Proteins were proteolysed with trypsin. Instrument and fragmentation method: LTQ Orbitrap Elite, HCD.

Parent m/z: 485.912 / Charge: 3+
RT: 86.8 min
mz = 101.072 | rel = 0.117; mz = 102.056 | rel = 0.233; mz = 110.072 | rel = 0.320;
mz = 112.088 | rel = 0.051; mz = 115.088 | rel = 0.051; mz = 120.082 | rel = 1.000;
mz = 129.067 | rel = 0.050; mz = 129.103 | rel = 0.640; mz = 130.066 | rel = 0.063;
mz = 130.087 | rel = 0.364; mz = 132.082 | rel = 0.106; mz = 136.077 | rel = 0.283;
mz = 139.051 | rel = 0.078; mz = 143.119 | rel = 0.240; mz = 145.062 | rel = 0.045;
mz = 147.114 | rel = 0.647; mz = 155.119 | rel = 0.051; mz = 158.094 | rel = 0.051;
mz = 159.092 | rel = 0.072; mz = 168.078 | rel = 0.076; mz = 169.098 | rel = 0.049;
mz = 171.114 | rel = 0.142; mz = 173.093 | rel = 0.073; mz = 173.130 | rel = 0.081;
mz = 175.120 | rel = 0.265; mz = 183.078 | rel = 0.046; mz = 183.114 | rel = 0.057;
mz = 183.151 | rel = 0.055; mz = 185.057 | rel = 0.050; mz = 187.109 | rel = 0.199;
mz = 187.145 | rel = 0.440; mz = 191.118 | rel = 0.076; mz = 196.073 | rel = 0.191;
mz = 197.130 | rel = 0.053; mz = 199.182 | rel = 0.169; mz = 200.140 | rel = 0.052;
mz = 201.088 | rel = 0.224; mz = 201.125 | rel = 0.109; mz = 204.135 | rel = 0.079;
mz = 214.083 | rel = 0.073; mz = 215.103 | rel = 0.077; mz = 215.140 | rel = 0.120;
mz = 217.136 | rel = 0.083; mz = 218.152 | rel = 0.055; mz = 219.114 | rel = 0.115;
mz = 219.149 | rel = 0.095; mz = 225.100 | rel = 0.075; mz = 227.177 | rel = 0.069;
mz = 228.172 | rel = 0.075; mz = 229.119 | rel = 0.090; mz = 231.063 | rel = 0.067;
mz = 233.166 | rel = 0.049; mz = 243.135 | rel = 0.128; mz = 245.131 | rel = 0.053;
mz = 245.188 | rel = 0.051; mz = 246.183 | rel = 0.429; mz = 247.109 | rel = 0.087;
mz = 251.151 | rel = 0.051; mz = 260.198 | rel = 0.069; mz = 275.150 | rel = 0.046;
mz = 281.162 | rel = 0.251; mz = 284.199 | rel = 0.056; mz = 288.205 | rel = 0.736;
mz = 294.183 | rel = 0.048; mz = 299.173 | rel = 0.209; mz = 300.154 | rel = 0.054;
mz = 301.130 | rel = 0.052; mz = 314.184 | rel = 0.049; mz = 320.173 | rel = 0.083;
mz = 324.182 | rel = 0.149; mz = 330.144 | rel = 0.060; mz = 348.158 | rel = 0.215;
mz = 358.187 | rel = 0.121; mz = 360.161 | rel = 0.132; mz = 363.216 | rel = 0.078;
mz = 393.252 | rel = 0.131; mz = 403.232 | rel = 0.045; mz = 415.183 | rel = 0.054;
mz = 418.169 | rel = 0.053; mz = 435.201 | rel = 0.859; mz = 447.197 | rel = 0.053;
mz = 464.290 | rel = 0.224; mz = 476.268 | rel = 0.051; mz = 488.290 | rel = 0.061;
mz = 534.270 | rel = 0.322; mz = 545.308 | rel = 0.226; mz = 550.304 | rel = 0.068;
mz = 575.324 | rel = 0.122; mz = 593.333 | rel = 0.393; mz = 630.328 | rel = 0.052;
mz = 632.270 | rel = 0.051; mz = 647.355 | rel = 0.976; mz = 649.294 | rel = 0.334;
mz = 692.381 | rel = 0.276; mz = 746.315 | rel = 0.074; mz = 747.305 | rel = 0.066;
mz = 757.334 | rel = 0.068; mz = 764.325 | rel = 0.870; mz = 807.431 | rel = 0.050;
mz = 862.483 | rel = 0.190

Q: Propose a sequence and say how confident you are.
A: RYDVDDVEAFVK
Est. probability: 99%
Also possible: -

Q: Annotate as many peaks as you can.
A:
m/z 120.082: imm. F
m/z 764.325: b(6)
m/z 435.201: b(3)
m/z 147.114: y(1)
m/z 129.103: y(1)-H2O
m/z 246.183: y(2)
m/z 593.333: y(5)
m/z 130.087: y(1)-NH3
m/z 649.294: b(5)
m/z 534.270: b(4)
m/z 136.077: imm. Y
m/z 102.056: imm. E
m/z 464.290: y(4)
m/z 348.158: int EAF
m/z 393.252: y(3)
m/z 575.324: y(5)-H2O
m/z 320.173: b(2)
m/z 228.172: y(2)-H2O
m/z 746.315: b(6)-H2O
m/z 747.305: b(6)-NH3
m/z 330.144: int EAF-H2O
m/z 415.183: int DVEA
m/z 197.130: y(3)++
m/z 112.088: imm. R-NH3
m/z 632.270: b(5)-NH3
m/z 807.431: y(7)

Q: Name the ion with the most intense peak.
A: The peak at m/z 120.082 is imm. F: the immonium ion of phenylalanine.